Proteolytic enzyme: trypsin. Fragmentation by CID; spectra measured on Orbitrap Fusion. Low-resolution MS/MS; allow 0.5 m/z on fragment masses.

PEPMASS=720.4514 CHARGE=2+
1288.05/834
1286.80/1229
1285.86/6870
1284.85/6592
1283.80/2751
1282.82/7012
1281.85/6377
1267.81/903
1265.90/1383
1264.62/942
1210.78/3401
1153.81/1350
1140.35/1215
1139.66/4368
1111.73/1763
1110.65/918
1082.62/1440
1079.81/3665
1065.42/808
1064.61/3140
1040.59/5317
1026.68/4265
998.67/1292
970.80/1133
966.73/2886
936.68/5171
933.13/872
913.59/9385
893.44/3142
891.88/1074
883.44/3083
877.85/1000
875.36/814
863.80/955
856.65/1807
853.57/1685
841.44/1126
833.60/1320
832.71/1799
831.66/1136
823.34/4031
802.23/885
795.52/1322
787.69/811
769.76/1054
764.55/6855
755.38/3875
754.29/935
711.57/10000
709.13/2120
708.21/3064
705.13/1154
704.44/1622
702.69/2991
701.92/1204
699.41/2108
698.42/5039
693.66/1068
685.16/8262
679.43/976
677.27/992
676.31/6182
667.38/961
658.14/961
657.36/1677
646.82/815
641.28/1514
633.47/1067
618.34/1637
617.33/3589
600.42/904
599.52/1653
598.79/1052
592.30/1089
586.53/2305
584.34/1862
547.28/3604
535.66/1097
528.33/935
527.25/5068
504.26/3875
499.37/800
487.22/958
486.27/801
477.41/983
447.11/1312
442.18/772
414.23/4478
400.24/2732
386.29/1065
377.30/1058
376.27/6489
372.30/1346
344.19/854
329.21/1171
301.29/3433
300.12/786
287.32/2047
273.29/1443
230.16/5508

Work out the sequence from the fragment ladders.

The precursor at m/z 720.4514, charge 2+, has a neutral mass of 1438.888 Da.

From a start of water plus a proton (19.018), the y ions read from the C-terminal end:
y? 755.38: +736.36 = an open gap
y? 856.65: +101.27 = T
y? 913.59: +56.94 = G
y? 1026.68: +113.09 = L/I
y? 1139.66: +112.98 = L/I
Delta (MH+ - last y): 300.24 = A with the terminal +229.16

Stepping through the b ions from the N-terminus, beginning from a proton (1.007):
b1 301.29: +300.28 = A with the terminal +229.16
b2 414.23: +112.94 = L/I
b3 527.25: +113.02 = L/I
b4 584.34: +57.09 = G
b? 853.57: +269.23 = perhaps L/I + R (order unknown)
b? 966.73: +113.16 = L/I
b? 1079.81: +113.08 = L/I
b? 1265.90: +186.09 = W
From the last b ion to the whole peptide (MH+, less water): 155.98 = R

Joining the ladders at b 853.57 and y 755.38: 168.05 = perhaps A + P (order unknown)

Putting the steps together: (tmt)-ALLGT<gap 168.05>LLWR. This is not a full sequence. L stands for leucine or isoleucine, which have the same mass.

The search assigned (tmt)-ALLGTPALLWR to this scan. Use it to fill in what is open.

168.05: PA, 168.090 by calculation
Whole peptide: calculated 1438.886 Da, measured 1438.888.

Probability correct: 99%
Peak identities: 755.38 is y6 | 856.65 is y7 | 913.59 is y8 | 1026.68 is y9 | 1139.66 is y10 | 301.29 is b1 | 414.23 is b2 | 527.25 is b3 | 584.34 is b4 | 853.57 is b7 | 966.73 is b8 | 1079.81 is b9 | 1265.90 is b10 | 344.19 is y2-NH3 | 667.38 is b5-H2O | 273.29 is a1 | 386.29 is a2 | 499.37 is a3 | 711.57 is precursor-H2O++ | 528.33 is b3 isotope